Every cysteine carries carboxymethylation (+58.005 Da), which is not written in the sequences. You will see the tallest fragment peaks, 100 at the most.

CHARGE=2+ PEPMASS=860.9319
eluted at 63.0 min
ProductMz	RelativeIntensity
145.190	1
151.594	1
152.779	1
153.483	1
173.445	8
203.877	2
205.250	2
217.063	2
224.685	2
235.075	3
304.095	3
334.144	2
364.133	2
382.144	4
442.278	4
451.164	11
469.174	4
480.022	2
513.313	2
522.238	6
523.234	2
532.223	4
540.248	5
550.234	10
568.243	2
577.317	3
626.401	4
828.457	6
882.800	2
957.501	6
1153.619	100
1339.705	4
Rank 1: FSM(+15.99)SVPVESDIAPVAR
Confidence: almost certain
Close rivals: none
Chemical formula: C75H121N19O25S
Error: -0.5 ppm
Bonds covered: 8 of 15
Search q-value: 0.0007
Protein match: Alpha-2-macroglobulin (A2M, Q7SIH1)
Residues: 524-539
Species: Bos taurus
Cleavage: one end was not made by the enzyme
Fragment assignments: 217.063 is int SM(+15.99)-H2O, 235.075 is int SM(+15.99), 334.144 is int M(+15.99)SV, 364.133 is b3-H2O, 382.144 is b3, 442.278 is y4, 451.164 is b4-H2O, 469.174 is b4, 513.313 is y5, 540.248 is a5, 550.234 is b5-H2O, 568.243 is b5, 577.317 is y11^2+, 626.401 is y6, 828.457 is y8, 957.501 is y9, 1153.619 is y11

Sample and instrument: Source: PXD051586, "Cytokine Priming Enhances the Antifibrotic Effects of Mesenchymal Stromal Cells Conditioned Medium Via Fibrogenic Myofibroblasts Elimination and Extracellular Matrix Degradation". In terms of species, the sample is from Homo sapiens. Conditioned medium concentrated on 3 kDa filters, protein quantified by Bradford, trypsin digestion; label-free LC-MS/MS on Ultimate 3000 HPLC with Orbitrap Fusion; Mascot search against human SwissProt. The sample: strain: adipose-derived mesenchymal stromal cells; material: conditioned medium; treatment: none (resting); extract: proteins retained on 3 kDa filter. Protein digestion was performed with trypsin. The experiment used Orbitrap Fusion as its mass spectrometer.